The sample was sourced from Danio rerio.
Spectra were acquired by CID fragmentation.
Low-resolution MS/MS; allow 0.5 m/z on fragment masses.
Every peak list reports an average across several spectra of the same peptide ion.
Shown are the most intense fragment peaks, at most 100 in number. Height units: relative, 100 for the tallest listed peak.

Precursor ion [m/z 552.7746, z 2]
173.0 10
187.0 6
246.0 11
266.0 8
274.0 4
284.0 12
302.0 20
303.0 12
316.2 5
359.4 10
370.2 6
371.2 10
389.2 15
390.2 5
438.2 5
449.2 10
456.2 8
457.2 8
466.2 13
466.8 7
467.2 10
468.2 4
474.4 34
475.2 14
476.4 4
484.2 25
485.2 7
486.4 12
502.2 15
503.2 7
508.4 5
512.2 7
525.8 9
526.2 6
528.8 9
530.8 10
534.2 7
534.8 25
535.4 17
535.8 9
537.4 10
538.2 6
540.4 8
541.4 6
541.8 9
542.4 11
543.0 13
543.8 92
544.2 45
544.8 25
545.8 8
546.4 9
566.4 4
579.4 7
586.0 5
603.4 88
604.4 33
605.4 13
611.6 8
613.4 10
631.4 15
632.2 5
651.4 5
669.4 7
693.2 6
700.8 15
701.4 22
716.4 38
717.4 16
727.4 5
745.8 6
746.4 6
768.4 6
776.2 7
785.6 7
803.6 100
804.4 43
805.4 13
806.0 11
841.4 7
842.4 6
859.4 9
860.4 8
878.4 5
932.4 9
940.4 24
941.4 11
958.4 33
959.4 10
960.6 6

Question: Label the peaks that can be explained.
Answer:
y3 +LVK	359.4
y4 +D	474.4
y5 +E	603.4
y6 +L	716.4
y7 +S	803.6
y8 +E	932.4
y8++	466.8
b2 +DG	173.0
b3 +E	302.0
b4 +S	389.2
b5 +L	502.2
b6 +E	631.4
b7 +D	746.4
b8 +L	859.4
b9 +V	958.4
y7-H2O	785.6
b3-H2O	284.0
b4-H2O	371.2
b5-H2O	484.2
b6-H2O	613.4
b8-H2O	841.4
b9-H2O	940.4
p-H2O++	543.8
b4 isotope	390.2
y4 isotope	475.2
b5-H2O isotope	485.2
y5 isotope	604.4
y6 isotope	717.4
y7 isotope	804.4
b9-H2O isotope	941.4
b9 isotope	959.4

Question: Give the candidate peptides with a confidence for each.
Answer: DGESLEDLVK (firm)

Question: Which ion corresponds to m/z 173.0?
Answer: m/z 173.0 = b2; the first 2 residues (DG), charge 1+.